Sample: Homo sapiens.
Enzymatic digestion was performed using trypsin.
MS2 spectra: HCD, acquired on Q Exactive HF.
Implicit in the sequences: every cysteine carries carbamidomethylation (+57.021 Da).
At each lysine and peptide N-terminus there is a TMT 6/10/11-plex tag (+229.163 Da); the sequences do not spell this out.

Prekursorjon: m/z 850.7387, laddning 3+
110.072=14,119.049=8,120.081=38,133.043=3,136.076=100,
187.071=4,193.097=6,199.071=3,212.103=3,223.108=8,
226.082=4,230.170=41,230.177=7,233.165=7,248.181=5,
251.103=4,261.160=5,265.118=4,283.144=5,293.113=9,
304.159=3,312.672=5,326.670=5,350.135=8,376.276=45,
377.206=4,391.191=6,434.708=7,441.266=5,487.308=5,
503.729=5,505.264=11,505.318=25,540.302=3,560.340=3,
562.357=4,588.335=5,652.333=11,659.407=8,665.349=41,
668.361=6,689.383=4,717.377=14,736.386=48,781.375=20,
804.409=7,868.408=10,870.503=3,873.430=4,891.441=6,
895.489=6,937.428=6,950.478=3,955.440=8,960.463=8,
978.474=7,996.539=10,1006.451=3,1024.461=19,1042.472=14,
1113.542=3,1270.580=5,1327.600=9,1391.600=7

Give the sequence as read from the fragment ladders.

The neutral mass of the precursor (m/z 850.7387, 3+) is 2549.194 Da.

From a start of water plus a proton (19.018), the y ions read from the C-terminal end:
y1 376.276: +357.258 = K(+229.16)
y2 505.318: +129.042 = E
y3 665.349: +160.031 = C(+57.02)
y4 736.386: +71.037 = A
y6 996.539: +260.153 = a gap (could be F + L/I, in either order)
Step from the final y ion to the whole peptide (MH+): 1553.66 = an unassigned stretch

b series, N-terminal end first, starting from the mass of a proton (1.007):
b1 377.206: +376.199 = M(+15.99) with the terminal +229.16
b2 505.264: +128.058 = Q
b3 652.333: +147.069 = F
b4 781.375: +129.042 = E
b5 868.408: +87.033 = S
b6 955.440: +87.032 = S
b7 1042.472: +87.032 = S
b 1391.600: +349.128 = a gap (could be W + Y, in either order)

Across the two ladders, b 1391.600 to the complement of y 996.539: 163.07 = Y

What the steps support is M[Oxidation]QFESSS(349.128 Da)Y(260.153 Da)ACEK; they leave the rest open.

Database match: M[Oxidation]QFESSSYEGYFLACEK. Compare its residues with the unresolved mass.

The gap of 349.128 is YEG, calculated 349.127.
The gap of 260.153 is FL, calculated 260.152.
Total: 2549.186 Da calculated, 2549.194 Da from the precursor.

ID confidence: 99%
Assignments: 120.081: immonium F; 133.043: immonium C(cam); 136.076: immonium Y; 187.071: int(EG); 223.108: int(SY-CO); 230.170: intact tag; 233.165: int(FL-CO); 251.103: int(SY); 261.160: int(FL); 265.118: int(YE-CO); 293.113: int(YE); 350.135: int(YEG); 376.276: y1; 377.206: b1; 441.266: b2-CH4SO; 487.308: y2-H2O; 505.264: b2; 505.318: y2; 588.335: b3-CH4SO; 652.333: b3; 665.349: y3; 717.377: b4-CH4SO; 736.386: y4; 781.375: b4; 804.409: b5-CH4SO; 868.408: b5; 891.441: b6-CH4SO; 937.428: b6-H2O; 955.440: b6; 978.474: b7-CH4SO; 996.539: y6; 1024.461: b7-H2O; 1042.472: b7; 1270.580: b9-CH4SO; 1327.600: b10-CH4SO; 1391.600: b10